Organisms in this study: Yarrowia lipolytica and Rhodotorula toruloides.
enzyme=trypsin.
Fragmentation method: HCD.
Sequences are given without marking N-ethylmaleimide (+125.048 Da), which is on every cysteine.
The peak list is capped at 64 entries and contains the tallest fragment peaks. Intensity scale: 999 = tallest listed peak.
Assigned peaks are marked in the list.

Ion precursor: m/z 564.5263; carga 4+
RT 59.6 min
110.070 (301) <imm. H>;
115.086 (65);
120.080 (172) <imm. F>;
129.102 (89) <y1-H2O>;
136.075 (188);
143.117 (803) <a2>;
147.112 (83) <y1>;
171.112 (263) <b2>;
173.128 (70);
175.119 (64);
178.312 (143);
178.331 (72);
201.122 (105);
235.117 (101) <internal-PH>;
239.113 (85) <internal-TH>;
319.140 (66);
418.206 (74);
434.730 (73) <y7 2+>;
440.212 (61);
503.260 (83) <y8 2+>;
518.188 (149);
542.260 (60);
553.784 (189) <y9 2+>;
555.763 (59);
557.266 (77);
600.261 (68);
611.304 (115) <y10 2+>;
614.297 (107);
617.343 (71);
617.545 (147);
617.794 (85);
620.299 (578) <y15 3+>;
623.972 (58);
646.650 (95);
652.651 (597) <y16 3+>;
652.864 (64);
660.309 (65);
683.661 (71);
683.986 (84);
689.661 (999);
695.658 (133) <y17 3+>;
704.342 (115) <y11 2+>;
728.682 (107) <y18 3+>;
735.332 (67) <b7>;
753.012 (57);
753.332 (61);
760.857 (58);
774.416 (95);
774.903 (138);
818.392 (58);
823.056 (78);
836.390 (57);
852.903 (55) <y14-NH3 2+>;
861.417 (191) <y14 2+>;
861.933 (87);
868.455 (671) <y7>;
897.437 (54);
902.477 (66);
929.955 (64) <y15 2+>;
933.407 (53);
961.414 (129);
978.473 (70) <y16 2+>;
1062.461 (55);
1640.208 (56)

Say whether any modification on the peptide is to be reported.
No, none to report.

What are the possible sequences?
AVEPHSNLWDTHPTFTQFK, probability 0.99

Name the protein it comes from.
Ribosome production factor 2 homolog (RHTO0S_15e02916g, A0A061BD40, Rhodotorula toruloides), residues 149 to 167 (not unique: other genes encoding it, 1).

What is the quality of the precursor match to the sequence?
The error is -2.0 ppm, given a calculated m/z of 564.5275.

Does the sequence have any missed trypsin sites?
No missed cleavages.

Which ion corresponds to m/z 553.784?
The identity of the m/z 553.784 peak is y9 2+: the last 9 residues (THPTFTQFK), charge 2+.